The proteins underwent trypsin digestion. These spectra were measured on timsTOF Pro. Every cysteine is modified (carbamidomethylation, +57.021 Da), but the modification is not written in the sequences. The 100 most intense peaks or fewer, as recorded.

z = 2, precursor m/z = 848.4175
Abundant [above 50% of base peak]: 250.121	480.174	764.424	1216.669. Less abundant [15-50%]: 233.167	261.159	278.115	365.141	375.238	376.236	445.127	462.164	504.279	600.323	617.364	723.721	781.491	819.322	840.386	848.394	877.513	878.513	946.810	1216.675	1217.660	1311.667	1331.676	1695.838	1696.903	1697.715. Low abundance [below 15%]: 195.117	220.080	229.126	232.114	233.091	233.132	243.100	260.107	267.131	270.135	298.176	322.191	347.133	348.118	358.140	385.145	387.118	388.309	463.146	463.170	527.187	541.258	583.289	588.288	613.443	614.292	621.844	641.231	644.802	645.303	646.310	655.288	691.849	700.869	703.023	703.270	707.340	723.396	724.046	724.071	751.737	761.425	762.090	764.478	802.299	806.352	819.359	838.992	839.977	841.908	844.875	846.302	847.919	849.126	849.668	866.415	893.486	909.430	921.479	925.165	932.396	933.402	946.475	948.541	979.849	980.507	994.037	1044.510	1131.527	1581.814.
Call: NYSDPGNAIFLESIR
Confidence: high
Bond coverage: 10 of 14 | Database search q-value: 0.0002 | Neutral mass: 1694.820 Da | Residues the ladder does not order: P5-N7, S13-R15
Fragment ions:
- 1216.669: y11+
- 250.121: a2+
- 480.174: b4+
- 764.424: y6+
- 278.115: b2+
- 877.513: y7+
- 878.513: y7+ iso1
- 617.364: y5+
- 261.159: int. IF
- 375.238: y3+
- 233.167: int. IF-CO
- 504.279: y4+
- 1695.838: precursor+
- 1331.676: y12+
- 600.323: y5-NH3+
- 365.141: b3+
- 819.322: b8+
- 462.164: b4-H2O+
- 463.146: b4-NH3+
- 1581.814: y14+
- 802.299: b8-NH3+
- 948.541: y8+
- 348.118: b3-NH3+
- 932.396: b9+
- 260.107: b2-H2O+
- 933.402: b9+ iso1
- 700.869: y13-H2O++
- 347.133: b3-H2O+
- 463.170: b4-H2O+ iso1